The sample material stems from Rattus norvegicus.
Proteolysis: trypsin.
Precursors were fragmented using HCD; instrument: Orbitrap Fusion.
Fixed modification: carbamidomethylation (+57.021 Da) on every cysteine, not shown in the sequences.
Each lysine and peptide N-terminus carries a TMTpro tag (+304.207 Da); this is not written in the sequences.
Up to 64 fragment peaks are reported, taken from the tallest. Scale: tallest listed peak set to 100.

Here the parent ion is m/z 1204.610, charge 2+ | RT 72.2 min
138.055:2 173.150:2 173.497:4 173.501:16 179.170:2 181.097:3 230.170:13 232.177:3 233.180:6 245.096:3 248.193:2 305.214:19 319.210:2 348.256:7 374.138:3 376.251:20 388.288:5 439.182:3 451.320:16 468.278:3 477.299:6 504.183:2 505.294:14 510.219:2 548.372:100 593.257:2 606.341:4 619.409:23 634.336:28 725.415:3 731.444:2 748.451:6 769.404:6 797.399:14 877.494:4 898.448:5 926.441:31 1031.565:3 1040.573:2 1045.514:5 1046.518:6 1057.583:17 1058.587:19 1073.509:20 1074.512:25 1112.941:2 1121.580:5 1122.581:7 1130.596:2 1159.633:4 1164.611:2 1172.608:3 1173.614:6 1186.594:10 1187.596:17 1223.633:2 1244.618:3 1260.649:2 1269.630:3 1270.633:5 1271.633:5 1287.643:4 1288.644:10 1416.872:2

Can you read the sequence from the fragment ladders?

Precursor record: m/z 1204.610 | charge 2+ | neutral mass 2407.205 Da.

y series, reading in from the C-terminus, initial value water plus a proton (19.018):
y1 451.320: +432.302 = K(+304.21)
y2 548.372: +97.052 = P
y3 619.409: +71.037 = A
y4 748.451: +129.042 = E
y5 877.494: +129.043 = E
y7 1121.580: +244.086 = perhaps D + E, or M(+15.99) + P (order unknown)
Final y -> MH+: 1286.63 = a gap that this step does not resolve

b series, N-terminal end first, starting from the mass of a proton (1.007):
b1 376.251: +375.244 = A with the terminal +304.21
b2 505.294: +129.043 = E
b3 634.336: +129.042 = E
b4 797.399: +163.063 = Y
b5 926.441: +129.042 = E
b6 1073.509: +147.068 = F
b7 1186.594: +113.085 = L/I
b8 1287.643: +101.049 = T

What the steps support is AEEYEFLT[244.086 Da]EEAPK; they leave the rest open. Mass does not tell L from I, so L stands for either.

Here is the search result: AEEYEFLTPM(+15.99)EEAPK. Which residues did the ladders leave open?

244.086: PM(+15.99), 244.088 by calculation
Calculated mass 2407.211 Da; observed 2407.205 Da.

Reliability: high, 99%
Peak assignments: 245.096 PM(+15.99) internal, 305.214 cleaved tag, 348.256 a1, 374.138 PM(+15.99)E internal, 376.251 b1, 451.320 y1, 477.299 a2, 505.294 b2, 548.372 y2, 606.341 a3, 619.409 y3, 634.336 b3, 748.451 y4, 769.404 a4, 797.399 b4, 877.494 y5, 898.448 a5, 926.441 b5, 1045.514 a6, 1046.518 a6 iso1, 1057.583 y7-CH4SO, 1058.587 y7-CH4SO iso1, 1073.509 b6, 1074.512 b6 iso1, 1121.580 y7, 1122.581 y7 iso1, 1172.608 precursor-CH4SO^2, 1186.594 b7, 1269.630 b8-H2O, 1287.643 b8